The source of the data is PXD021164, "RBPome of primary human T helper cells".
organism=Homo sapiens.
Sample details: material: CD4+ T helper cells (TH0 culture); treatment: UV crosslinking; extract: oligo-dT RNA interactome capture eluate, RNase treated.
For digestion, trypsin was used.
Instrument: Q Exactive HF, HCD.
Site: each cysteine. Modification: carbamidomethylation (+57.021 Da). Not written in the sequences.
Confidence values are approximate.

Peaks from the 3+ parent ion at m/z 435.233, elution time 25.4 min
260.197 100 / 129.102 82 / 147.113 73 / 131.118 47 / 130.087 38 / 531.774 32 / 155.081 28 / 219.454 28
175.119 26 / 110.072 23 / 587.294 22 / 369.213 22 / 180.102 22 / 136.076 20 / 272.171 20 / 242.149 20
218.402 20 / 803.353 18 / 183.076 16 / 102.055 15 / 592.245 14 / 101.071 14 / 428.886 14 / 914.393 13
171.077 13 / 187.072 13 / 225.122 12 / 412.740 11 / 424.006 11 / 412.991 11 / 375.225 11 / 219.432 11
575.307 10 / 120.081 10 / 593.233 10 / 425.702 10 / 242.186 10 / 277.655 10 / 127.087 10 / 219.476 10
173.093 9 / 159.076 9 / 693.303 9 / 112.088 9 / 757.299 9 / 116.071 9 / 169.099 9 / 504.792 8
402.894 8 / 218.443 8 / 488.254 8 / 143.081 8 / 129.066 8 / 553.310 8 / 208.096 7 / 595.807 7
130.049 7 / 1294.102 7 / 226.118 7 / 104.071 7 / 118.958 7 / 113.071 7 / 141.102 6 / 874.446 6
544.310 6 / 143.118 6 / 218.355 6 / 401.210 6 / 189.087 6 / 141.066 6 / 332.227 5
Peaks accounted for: imm. Q 101.07, imm. E 102.06, y1-H2O 129.10, y1-NH3 130.09, y1 147.11, b2-NH3 225.12, b2 242.15, y2-H2O 242.19, y2 260.20, y3 375.23, y9^2+ 488.25, y10^2+ 531.77, y5 575.31, y11-NH3^2+ 587.29, y11^2+ 595.81, y8 874.45
Possible identities:
1. LQSTGNKAEDIK: 99%
Modifications: none; Chemical formula: C54H94N16O21; Monoisotopic mass: 1302.6779 Da; Matched intensity: 41%; Backbone bonds with an ion: 8 of 11; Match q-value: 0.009; From protein: Zinc finger RNA-binding protein (ZFR, Q96KR1); Residues: 510-521; Measured neutral mass: 1302.677 Da; Order not fixed by the main ion series: G5-K7, A8-E9